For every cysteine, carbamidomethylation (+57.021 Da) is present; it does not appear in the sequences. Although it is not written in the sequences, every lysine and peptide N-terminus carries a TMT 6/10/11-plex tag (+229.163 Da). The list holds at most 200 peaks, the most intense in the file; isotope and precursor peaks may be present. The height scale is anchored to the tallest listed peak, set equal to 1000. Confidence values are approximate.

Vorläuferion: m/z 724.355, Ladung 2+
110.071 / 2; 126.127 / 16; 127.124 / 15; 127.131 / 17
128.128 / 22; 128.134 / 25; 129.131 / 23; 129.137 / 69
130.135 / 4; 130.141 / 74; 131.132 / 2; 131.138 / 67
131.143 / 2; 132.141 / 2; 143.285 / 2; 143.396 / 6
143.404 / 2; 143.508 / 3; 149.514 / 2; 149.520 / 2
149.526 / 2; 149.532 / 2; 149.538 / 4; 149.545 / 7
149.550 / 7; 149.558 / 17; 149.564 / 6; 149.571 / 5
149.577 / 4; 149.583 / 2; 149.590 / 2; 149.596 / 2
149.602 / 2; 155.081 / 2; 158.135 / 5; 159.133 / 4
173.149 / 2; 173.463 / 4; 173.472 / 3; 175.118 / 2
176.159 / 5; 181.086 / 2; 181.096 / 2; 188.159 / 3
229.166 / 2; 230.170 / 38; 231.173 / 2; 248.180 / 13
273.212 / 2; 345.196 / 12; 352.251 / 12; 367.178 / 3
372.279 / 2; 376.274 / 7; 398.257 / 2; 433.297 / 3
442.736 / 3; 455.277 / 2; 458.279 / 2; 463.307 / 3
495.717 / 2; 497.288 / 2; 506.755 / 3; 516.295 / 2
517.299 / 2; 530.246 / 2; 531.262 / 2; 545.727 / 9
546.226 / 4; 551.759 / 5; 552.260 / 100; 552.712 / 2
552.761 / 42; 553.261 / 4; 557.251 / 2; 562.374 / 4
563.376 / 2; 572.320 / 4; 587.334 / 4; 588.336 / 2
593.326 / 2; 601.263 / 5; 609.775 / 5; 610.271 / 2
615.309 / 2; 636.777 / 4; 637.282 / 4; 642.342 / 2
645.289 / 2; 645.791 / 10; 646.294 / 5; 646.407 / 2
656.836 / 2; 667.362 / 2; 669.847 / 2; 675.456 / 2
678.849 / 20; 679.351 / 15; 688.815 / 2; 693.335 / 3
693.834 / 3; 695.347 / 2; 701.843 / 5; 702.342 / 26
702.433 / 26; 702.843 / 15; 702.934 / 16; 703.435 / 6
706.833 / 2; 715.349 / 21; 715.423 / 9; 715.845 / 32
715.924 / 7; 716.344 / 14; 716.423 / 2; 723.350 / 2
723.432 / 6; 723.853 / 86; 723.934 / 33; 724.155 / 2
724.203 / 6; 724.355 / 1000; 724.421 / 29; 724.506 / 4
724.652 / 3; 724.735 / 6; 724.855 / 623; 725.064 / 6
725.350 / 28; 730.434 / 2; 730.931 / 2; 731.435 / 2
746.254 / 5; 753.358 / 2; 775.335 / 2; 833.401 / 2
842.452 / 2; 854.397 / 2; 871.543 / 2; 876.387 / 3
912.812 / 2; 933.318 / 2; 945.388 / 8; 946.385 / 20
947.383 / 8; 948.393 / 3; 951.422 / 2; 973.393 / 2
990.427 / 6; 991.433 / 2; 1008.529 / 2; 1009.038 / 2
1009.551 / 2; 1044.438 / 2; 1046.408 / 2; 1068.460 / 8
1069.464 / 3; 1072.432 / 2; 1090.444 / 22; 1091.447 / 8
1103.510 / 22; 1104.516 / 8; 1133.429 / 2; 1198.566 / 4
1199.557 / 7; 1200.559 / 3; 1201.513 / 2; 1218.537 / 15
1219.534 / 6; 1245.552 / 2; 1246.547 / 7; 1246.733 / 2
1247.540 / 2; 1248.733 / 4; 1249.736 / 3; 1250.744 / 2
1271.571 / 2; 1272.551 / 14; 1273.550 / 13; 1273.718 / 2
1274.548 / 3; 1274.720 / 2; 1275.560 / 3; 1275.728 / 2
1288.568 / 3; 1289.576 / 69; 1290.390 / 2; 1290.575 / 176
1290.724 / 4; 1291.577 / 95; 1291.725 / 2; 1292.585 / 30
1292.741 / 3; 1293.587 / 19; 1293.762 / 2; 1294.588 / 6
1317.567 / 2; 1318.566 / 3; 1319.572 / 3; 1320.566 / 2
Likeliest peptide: unidentified

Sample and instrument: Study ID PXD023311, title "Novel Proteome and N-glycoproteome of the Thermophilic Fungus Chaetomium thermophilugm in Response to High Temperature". Organism of origin: Thermochaetoides thermophila. Experimental condition: strain: CGMCC 3.17990; material: mycelium; medium: CCM medium; time: 3 days growth; temperature: 30, 50 and 55 °C mixed in one TMT set; fraction: 18. The sample was digested using trypsin. Precursors were fragmented using HCD; instrument: Q Exactive Plus.